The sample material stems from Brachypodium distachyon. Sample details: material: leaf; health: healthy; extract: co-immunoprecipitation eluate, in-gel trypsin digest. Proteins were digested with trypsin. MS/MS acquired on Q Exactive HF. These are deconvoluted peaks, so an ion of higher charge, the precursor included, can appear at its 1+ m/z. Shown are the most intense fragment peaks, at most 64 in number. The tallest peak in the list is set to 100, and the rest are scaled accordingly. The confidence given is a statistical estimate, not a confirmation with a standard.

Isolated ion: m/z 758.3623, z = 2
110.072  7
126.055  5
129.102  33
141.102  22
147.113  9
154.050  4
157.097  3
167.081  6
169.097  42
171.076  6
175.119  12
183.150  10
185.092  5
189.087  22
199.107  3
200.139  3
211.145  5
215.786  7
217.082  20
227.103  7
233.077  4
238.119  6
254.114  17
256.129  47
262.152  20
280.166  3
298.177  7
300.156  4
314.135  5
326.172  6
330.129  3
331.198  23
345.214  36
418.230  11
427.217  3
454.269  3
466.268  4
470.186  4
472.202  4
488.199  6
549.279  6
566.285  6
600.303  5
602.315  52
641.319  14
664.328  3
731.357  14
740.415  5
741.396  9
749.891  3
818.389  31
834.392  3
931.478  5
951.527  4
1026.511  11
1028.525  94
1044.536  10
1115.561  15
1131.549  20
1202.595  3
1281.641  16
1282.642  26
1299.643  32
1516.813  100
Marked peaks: no ion series assigned
Call: none found